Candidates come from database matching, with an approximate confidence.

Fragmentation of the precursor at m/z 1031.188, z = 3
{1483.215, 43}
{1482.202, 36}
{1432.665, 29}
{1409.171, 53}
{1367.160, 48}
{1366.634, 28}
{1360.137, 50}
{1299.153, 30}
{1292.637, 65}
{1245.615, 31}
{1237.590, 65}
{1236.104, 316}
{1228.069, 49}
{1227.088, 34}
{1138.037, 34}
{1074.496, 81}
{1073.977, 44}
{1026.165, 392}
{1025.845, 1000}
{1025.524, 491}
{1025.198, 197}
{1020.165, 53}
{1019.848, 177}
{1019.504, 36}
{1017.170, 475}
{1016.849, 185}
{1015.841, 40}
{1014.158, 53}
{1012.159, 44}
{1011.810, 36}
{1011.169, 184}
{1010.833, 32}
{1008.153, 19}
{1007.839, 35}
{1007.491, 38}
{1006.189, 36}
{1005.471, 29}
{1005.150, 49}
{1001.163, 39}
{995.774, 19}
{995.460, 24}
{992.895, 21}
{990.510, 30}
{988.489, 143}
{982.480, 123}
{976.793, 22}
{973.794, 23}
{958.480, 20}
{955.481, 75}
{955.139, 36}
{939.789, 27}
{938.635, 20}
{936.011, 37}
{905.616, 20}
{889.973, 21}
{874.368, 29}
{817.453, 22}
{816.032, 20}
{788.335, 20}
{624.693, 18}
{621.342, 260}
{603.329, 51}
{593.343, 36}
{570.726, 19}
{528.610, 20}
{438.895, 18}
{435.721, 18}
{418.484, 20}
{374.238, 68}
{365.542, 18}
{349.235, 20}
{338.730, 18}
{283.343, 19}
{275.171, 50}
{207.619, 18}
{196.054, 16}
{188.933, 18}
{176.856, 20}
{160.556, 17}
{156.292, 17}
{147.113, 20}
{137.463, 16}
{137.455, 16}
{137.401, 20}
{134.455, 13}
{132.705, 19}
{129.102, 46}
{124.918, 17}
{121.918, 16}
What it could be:
#1 KTMFLPVKPLESNSALNSQNEHTEVQK and a sodium ion in place of a proton (+21.982 Da), position not fixed by the fragments (prob. 40%)
Fragment matches: y1-H2O+ 129.102 | y1+ 147.113 | y2+ 275.171 | y3+ 374.238 | y7++ 435.721 | a5+ 593.343 | b5-H2O+ 603.329 | b5+ 621.342 | b7+ 817.453 | b16++ 889.973 | y26+++ 988.489 | b18++ 990.510 | parent-H2O+++ 1025.198 | parent-NH3+++ 1025.524 | y19++ 1073.977 | y20++ 1138.037 | y22-H2O++ 1227.088 | y22++ 1236.104 | y23++ 1292.637 | b25++ 1409.171 | y26++ 1482.202

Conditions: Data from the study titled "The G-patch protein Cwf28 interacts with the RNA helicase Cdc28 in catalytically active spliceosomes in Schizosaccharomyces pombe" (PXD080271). Source organism: Schizosaccharomyces pombe. The study asks which proteins associate with the essential fission yeast G-patch protein Cwf28, to place it within the spliceosome. Native Cwf28-containing complexes were isolated by tandem affinity purification from a TAP-tagged strain and identified by LC-MS/MS. Two biological replicates were each measured in technical duplicate, with no control pulldown. Conditions of this sample: strain: h- cwf28-TAP::KanMX4; genotype: Cwf28 C-terminally TAP-tagged; material: tandem affinity purification eluate from cells; treatment: bait: Cwf28-TAP; medium: YE + 5S, 32 °C; extract: tandem affinity purification, tryptic digest. The enzyme used for digestion was trypsin. Instrument: LTQ Orbitrap Elite (fragmentation by HCD).